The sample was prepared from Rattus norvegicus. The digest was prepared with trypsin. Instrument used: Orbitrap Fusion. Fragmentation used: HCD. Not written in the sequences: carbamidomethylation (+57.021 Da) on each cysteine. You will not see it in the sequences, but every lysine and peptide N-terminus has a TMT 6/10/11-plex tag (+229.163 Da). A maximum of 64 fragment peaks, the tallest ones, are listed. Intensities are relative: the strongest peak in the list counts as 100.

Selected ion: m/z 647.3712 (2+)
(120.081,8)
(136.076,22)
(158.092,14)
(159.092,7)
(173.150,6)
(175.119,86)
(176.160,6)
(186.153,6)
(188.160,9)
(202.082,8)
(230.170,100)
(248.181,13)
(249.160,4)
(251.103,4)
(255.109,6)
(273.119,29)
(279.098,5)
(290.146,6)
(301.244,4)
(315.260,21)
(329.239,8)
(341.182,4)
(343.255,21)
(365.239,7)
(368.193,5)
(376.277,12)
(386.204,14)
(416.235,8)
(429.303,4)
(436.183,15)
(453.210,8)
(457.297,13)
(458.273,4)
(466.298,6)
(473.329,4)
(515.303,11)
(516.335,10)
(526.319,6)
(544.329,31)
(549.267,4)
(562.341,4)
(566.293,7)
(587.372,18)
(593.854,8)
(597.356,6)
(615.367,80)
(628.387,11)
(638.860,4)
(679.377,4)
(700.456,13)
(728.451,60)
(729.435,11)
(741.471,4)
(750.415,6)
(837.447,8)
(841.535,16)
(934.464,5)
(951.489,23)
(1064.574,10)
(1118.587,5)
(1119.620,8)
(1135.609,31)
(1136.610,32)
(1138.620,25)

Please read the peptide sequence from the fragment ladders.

The neutral mass calculated from the precursor m/z 647.3712 and charge 2+ is 1292.728 Da.

With water plus a proton (19.018) as the starting point, the y ladder from the C-terminus reads:
y1 175.119: +156.101 = R
y2 290.146: +115.027 = D
y3 453.210: +163.064 = Y
y4 566.293: +113.083 = L/I
y5 679.377: +113.084 = L/I
y6 750.415: +71.038 = A
y7 837.447: +87.032 = S
y8 951.489: +114.042 = N
MH+ minus the last y ion: 342.25 = L/I with the terminal +229.16

b ladder from the N-terminus, baseline proton = 1.007:
b1 343.255: +342.248 = L/I with the terminal +229.16
b2 457.297: +114.042 = N
b3 544.329: +87.032 = S
b4 615.367: +71.038 = A
b5 728.451: +113.084 = L/I
b6 841.535: +113.084 = L/I
b8 1119.620: +278.085 = a gap, perhaps D + Y, or M + M(+15.99)
Mass difference, last b ion to MH+ minus H2O: 156.10 = R

The matching peptide is LNSAIIYDR; 1292.729 Da is its calculated mass. The mass differences alone cannot distinguish L from I.

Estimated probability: 0.99
What each peak is:
175.12,y1
290.15,y2
453.21,y3
566.29,y4
679.38,y5
750.42,y6
837.45,y7
951.49,y8
343.26,b1
457.30,b2
544.33,b3
615.37,b4
728.45,b5
841.54,b6
1119.62,b8
158.09,y1-NH3
273.12,y2-NH3
436.18,y3-NH3
549.27,y4-NH3
934.46,y8-NH3
526.32,b3-H2O
597.36,b4-H2O
315.26,a1
429.30,a2
516.34,a3
587.37,a4
700.46,a5
638.86,parent-NH3²⁺
202.08,internal-NS
251.10,internal-YD-CO
279.10,internal-YD
386.20,internal-NSAI
136.08,imm. Y
230.17,tag ion
Probable second peptide in the scan: ADVIITSGGVSM(+15.99)GEK, 3+, precursor 646.69. Ions: y1 376.28, b2 416.24, b3 515.30, y3 562.34, b4 628.39, b5 741.47